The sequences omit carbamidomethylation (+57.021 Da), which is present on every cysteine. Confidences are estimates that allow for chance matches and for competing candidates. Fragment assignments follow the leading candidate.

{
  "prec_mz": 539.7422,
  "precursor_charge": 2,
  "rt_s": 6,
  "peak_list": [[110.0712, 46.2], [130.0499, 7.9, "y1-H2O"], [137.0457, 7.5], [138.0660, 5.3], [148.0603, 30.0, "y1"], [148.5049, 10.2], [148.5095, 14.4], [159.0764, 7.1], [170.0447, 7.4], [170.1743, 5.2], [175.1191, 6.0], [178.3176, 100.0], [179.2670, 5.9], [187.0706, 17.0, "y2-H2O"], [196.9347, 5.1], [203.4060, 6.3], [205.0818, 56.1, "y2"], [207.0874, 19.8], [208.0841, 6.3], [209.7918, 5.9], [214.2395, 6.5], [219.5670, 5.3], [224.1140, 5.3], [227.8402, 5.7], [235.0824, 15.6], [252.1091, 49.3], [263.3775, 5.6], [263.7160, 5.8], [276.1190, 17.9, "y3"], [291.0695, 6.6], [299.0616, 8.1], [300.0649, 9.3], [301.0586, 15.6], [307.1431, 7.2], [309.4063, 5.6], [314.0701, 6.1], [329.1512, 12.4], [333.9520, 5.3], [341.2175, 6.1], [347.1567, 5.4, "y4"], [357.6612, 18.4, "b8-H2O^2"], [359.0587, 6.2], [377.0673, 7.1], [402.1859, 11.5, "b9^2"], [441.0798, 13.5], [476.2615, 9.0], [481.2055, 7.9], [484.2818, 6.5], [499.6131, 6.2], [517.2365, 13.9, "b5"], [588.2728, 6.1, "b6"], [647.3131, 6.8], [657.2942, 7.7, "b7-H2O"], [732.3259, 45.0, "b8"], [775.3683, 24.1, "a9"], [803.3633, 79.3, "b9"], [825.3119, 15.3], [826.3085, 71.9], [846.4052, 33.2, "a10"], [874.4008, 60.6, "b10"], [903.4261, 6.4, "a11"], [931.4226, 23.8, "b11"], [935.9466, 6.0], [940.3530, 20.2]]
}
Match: RSSADASGAAGE
ID confidence: 99%
Molecular formula: C40H67N15O20
Precursor error: +1.1 ppm
Explained intensity: 43%
Cleavages seen: 6 of 11
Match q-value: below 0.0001
Order not shown by the fragments: R1-D5, S7-G8

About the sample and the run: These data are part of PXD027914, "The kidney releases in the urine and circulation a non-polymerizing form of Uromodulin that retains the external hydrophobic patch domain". The study asks whether a non-polymerizing form of uromodulin that keeps the external hydrophobic patch (THP+EHP) exists in urine and serum. Uromodulin was immunoprecipitated from human urine (after removing polymerizing THP) or from serum and digested with trypsin or chymotrypsin to map its C terminus by LC-MS/MS with different fragmentation modes. The sample: organism: Homo sapiens; method: Orbitrap Fusion Lumos, trypsin digest, EThcD. The digestion used trypsin. Fragmentation method: HCD.